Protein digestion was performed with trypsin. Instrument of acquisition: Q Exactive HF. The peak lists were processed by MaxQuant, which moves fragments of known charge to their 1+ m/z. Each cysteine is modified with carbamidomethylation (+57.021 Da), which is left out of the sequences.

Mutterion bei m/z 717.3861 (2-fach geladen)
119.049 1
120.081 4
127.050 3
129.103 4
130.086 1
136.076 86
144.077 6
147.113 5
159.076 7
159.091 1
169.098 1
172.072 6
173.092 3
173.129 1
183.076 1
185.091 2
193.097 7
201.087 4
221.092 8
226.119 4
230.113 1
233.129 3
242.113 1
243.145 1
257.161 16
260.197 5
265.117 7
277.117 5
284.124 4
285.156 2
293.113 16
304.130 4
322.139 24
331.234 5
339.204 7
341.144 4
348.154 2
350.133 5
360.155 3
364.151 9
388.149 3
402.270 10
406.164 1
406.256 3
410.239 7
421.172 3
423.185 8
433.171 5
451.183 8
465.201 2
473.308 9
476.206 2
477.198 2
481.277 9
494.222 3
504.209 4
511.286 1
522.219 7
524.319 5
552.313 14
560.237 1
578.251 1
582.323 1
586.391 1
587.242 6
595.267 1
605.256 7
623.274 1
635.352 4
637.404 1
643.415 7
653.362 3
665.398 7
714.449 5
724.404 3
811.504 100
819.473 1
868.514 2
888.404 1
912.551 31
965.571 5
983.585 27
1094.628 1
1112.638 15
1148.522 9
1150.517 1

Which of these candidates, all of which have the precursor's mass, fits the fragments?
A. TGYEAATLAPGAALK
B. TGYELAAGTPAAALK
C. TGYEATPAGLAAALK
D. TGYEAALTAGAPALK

C fits best. In terms of matched b and y ions, the counts are 11 for A, 10 for B, 18 for C and 10 for D.

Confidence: secure, 99%
Fragment assignments: y1-H2O 129.103; y1-NH3 130.086; Y immonium 136.076; y1 147.113; b2 159.076; int(PA) 169.098; int(AT) 173.092; int(EA-H2O) 183.076; int(GY-CO) 193.097; int(EA) 201.087; int(GY) 221.092; int(PAG) 226.119; y2 260.197; int(YE-CO) 265.117; int(YE) 293.113; b3-H2O 304.130; b3 322.139; y3 331.234; int(PAGL) 339.204; int(GYE) 350.133; int(YEA) 364.151; y4 402.270; y9++ 406.256; int(PAGLA) 410.239; int(GYEA) 421.172; a4 423.185; b4-H2O 433.171; b4 451.183; int(YEAT) 465.201; y5 473.308; int(PAGLAA) 481.277; a5 494.222; b5-H2O 504.209; b5 522.219; y6 586.391; b6-H2O 605.256; b6 623.274; y7 643.415; y8 714.449; y9 811.504; y10 912.551; y11-H2O 965.571; y11 983.585; y12-H2O 1094.628; y12 1112.638